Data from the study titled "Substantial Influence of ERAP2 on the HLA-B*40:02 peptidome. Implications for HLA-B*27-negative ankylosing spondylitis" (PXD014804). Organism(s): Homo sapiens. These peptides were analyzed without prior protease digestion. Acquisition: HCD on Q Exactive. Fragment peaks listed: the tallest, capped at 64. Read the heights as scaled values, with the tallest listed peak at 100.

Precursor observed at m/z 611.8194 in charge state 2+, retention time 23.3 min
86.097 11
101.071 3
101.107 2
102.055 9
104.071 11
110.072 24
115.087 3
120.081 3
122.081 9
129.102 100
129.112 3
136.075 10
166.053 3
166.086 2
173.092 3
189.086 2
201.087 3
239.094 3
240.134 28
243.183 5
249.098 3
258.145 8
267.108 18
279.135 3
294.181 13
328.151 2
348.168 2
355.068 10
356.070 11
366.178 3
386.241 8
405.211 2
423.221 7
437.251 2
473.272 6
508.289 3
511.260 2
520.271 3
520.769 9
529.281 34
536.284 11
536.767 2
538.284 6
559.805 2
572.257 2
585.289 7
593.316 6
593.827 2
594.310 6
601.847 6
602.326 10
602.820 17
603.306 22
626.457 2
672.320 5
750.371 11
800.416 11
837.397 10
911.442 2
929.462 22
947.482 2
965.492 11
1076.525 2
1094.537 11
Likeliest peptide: KEKSPTEEKF
P(correct): 0.99
PTMs: none
Elemental formula: C54H87N13O19
Calculated monoisotopic mass: 1221.6241 Da
Error: +0.1 ppm
Intensity explained: 46%
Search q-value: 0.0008
Protein's organism: Homo sapiens
What each peak is: 101.107 [a1], 102.055 [E immonium], 120.081 [F immonium], 166.086 [y1], 240.134 [b2-H2O], 258.145 [b2], 294.181 [y2], 328.151 [internal PTE], 386.241 [b3], 405.211 [y3-H2O], 423.221 [y3], 473.272 [b4], 520.271 [b9-H2O++], 520.769 [b9-NH3++], 529.281 [b9++], 585.289 [internal PTEEK], 602.820 [precursor-H2O++], 603.306 [precursor-NH3++], 750.371 [y6], 800.416 [b7], 837.397 [y7], 911.442 [b8-H2O], 929.462 [b8], 947.482 [y8-H2O], 965.492 [y8], 1076.525 [y9-H2O], 1094.537 [y9]